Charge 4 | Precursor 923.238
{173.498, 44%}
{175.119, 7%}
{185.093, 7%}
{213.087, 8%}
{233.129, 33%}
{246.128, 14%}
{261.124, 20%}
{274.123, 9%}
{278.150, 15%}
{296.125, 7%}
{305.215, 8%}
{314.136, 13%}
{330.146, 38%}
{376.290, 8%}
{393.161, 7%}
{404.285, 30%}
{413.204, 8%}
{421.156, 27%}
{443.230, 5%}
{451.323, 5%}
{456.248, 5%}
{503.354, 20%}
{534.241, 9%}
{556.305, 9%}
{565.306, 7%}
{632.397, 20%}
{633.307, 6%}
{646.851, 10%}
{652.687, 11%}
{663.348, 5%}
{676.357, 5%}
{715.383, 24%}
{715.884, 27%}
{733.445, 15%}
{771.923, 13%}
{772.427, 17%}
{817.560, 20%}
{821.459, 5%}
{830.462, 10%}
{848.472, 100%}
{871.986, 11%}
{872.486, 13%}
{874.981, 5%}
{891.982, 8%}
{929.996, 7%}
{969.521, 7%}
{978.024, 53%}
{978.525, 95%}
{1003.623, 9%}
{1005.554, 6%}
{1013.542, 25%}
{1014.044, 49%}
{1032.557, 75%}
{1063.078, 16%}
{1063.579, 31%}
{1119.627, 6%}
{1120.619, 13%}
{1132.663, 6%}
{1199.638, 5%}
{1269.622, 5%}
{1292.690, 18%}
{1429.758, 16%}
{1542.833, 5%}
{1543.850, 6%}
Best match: [+304.2071]-VVETDPSPYC[+57.0215]IVAPDTVIHC[+57.0215]EGEPIK[+304.2071]R [0.99]
PTMs: a TMTpro tag on the N-terminus, carbamidomethylation on C10, carbamidomethylation on C20 and a TMTpro tag on K26 | Elemental formula: C150[13C]14H263N37[15N]4O50S2 | Calculated monoisotopic mass: 3688.9090 Da | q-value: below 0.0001 | From protein: Transitional endoplasmic reticulum ATPase (Vcp, Q01853) | Precursor neutral mass: 3688.923 Da | Stretches of unproven order: P6-S7, P8-C10, P14-D15, G22-E23, P24-K26
Labelled peaks: 175.119 = y1 | 185.093 = int PS | 213.087 = int DP | 233.129 = int PY-CO | 246.128 = int C[+57.0215]I-CO | 261.124 = int PY | 274.123 = int C[+57.0215]I | 296.125 = int TDP-H2O | 305.215 = tag ion | 314.136 = int TDP | 376.290 = a1 | 404.285 = b1 | 413.204 = int PDTV | 421.156 = int PYC[+57.0215] | 503.354 = b2 | 534.241 = int PYC[+57.0215]I | 632.397 = b3 | 633.307 = int PYC[+57.0215]IV | 646.851 = y8++ | 663.348 = int PDTVIH | 715.383 = y9++ | 715.884 = y9++ M+1 | 733.445 = b4 | 771.923 = y10++ | 772.427 = y10++ M+1 | 817.560 = y4 | 821.459 = y11++ | 830.462 = b5-H2O | 848.472 = b5 | 871.986 = y12++ | 872.486 = y12++ M+1 | 969.521 = y14-NH3++ | 978.024 = y14++ | 978.525 = y14++ M+1 | 1003.623 = y6 | 1013.542 = y15++ | 1014.044 = y15++ M+1 | 1032.557 = b7 | 1063.078 = y16++ | 1063.579 = y16++ M+1 | 1119.627 = y17++ | 1132.663 = y7 | 1429.758 = y9 | 1542.833 = y10

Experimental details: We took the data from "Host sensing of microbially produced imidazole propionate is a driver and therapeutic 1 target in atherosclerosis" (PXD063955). Organism(s): Mus musculus. Proteolytic enzyme: trypsin. MS2 spectra: HCD, acquired on Orbitrap Fusion.